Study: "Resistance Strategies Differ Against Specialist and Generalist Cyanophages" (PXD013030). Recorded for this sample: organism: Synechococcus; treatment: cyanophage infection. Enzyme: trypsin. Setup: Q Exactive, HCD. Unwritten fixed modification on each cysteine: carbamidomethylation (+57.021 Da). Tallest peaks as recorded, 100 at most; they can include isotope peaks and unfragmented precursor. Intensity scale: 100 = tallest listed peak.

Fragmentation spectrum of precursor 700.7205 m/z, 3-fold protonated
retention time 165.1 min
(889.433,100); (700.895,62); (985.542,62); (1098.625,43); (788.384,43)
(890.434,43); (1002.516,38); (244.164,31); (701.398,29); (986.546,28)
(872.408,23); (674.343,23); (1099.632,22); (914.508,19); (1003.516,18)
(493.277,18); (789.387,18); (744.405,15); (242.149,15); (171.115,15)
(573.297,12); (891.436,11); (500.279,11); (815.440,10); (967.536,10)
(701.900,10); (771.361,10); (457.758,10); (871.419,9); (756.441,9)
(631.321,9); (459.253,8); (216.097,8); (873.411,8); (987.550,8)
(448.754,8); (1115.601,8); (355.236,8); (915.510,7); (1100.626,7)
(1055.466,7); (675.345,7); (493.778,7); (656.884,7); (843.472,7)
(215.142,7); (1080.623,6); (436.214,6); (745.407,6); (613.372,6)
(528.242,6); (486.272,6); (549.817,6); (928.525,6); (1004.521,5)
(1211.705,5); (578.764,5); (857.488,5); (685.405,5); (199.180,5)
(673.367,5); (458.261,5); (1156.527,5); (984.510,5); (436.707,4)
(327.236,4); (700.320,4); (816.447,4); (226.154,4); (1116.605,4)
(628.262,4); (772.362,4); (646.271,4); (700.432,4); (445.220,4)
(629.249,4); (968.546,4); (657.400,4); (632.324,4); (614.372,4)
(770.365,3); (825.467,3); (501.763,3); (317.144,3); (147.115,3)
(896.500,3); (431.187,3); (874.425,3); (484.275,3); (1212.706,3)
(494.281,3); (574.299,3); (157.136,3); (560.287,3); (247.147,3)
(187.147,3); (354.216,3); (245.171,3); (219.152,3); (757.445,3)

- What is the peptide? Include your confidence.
  AVAIMKAASAALITNTNSQPK
Conf.: secure, 99%

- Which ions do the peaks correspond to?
  889.433 [y8]; 985.542 [b11]; 1098.625 [b12]; 788.384 [y7]; 890.434 [y8+i]; 1002.516 [y9]; 244.164 [y2]; 986.546 [b11+i]; 872.408 [y8-NH3]; 674.343 [y6]; 1099.632 [b12+i]; 914.508 [b10]; 1003.516 [y9+i]; 493.277 [b11(2+)]; 789.387 [y7+i]; 242.149 [b3]; 573.297 [y5]; 891.436 [y8+2i]; 967.536 [b11-H2O]; 771.361 [y7-NH3]; 457.758 [b10(2+)]; 871.419 [y8-H2O]; 756.441 [b8]; 459.253 [y4]; 216.097 [internal TN]; 873.411 [y8-NH3+i]; 987.550 [b11+2i]; 448.754 [b10-H2O(2+)]; 1115.601 [y10]; 355.236 [b4]; 915.510 [b10+i]; 1100.626 [b12+2i]; 675.345 [y6+i]; 493.778 [b11(2+)+i]; 656.884 [b14(2+)]; 843.472 [b9]; 1080.623 [b12-H2O]; 436.214 [y8-H2O(2+)]; 486.272 [b5]; 549.817 [b12(2+)]; 1004.521 [y9+2i]; 1211.705 [b13]; 685.405 [b7]; 458.261 [b10(2+)+i]; 984.510 [y9-H2O]; 436.707 [y8-NH3(2+)]; 327.236 [a4]; 226.154 [y2-H2O]; 1116.605 [y10+i]; 772.362 [y7-NH3+i]; 445.220 [y8(2+)]; 968.546 [b11-H2O+i]; 825.467 [b9-H2O]; 501.763 [y9(2+)]; 317.144 [internal TNT]; 147.115 [y1]; 896.500 [b10-H2O]; 431.187 [internal TNTN]; 484.275 [b11-H2O(2+)]; 1212.706 [b13+i]; 494.281 [b11(2+)+2i]; 574.299 [y5+i]; 757.445 [b8+i]

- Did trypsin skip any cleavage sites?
  1, namely after K6.

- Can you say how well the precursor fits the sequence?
  The deviation from the calculated m/z of 700.7209 is -0.6 ppm.

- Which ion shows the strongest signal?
  The peak at m/z 889.433 belongs to y8, i.e. the last 8 residues (TNTNSQPK), charge 1+.

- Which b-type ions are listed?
  b3, b4, b5, b7, b8, b9, b10, b11, b12, b13 and b14.